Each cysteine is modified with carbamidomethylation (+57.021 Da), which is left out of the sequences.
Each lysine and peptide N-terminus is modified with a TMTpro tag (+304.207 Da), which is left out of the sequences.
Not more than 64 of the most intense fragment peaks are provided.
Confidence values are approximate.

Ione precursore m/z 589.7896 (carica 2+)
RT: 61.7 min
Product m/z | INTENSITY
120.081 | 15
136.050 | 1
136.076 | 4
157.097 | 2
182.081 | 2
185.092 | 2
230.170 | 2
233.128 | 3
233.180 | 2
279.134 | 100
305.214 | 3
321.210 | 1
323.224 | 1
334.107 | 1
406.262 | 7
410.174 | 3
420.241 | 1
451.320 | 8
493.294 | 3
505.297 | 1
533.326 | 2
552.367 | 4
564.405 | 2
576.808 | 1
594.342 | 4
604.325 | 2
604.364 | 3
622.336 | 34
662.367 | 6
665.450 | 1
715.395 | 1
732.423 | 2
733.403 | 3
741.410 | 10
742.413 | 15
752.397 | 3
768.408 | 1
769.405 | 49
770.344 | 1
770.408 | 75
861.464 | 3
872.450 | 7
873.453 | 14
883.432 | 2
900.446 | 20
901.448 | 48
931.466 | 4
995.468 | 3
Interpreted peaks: Imm-F = 120.081; Imm-Y = 136.076; y1 = 182.081; y2 = 279.134; intact tag = 305.214; b1 = 406.262; y3 = 410.174; b2 = 493.294; a3 = 594.342; b3-H2O = 604.325; b3 = 622.336; a4 = 741.410; b4 = 769.405; a5 = 872.450; b5 = 900.446
Peptide call: TSEFMPY
Certainty: 0.98
Modifications: only the fixed ones | Calculated mass: 1177.5650 Da | Explained intensity: 54% | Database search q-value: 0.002 | Precursor neutral mass: 1177.565 Da | Cleavage: one end was not made by the enzyme | Residues whose order the peaks leave open: none

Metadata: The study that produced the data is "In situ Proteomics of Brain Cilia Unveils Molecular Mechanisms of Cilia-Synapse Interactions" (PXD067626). In terms of species, the sample is from Mus musculus. Conditions of this sample: extract: streptavidin-enriched biotinylated proteins; fraction: fraction 4. Digestion was done with trypsin. The technique used to fragment the peptides was HCD.